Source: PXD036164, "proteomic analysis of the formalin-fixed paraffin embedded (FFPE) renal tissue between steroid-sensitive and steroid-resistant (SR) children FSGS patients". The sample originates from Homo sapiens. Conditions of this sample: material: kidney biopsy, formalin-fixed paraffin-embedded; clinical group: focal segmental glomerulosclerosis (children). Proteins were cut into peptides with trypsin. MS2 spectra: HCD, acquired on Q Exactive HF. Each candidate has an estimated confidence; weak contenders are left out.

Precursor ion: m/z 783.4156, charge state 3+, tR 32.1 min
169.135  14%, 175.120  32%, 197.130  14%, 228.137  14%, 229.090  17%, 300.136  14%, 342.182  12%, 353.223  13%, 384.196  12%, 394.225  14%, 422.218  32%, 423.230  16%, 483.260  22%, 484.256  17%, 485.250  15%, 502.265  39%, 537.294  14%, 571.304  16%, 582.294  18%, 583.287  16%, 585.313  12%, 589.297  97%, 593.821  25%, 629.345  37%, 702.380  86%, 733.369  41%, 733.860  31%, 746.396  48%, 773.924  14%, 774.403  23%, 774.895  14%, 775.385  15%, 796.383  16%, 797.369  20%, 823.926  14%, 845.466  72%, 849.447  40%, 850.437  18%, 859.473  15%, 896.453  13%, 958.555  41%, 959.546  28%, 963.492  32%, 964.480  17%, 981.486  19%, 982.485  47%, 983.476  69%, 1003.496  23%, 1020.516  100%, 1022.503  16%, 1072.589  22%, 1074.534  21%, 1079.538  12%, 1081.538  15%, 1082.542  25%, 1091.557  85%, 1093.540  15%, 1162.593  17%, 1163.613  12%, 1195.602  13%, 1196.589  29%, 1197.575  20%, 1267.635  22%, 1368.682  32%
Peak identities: 175.120 (y1 +R), 502.265 (y4 +PTE), 589.297 (y5 +S), 702.380 (y6 +I), 849.447 (y7 +F), 963.492 (y8 +N), 1020.516 (y9 +G), 1091.557 (y10 +A), 1162.593 (y11 +A), 228.137 (b3 +VAG), 422.218 (b4 +H[Carbamidomethyl]), 746.396 (b7 +PNI), 845.466 (b8 +V), 423.230 (b8^2), 958.555 (b9 +I), 1072.589 (b10 +N), 593.821 (b11^2 +N), 629.345 (b12^2 +A), 823.926 (b16^2), 484.256 (y4-H2O), 1003.496 (y9-NH3), 1074.534 (y10-NH3), 585.313 (b11-NH3^2)
Best candidate: VAGH[Carbamidomethyl]PNIVINNAAGNFISPTER - 45%; alternatively [Carbamidomethyl]-VAGHPNIVINNAAGNFISPTER - 25%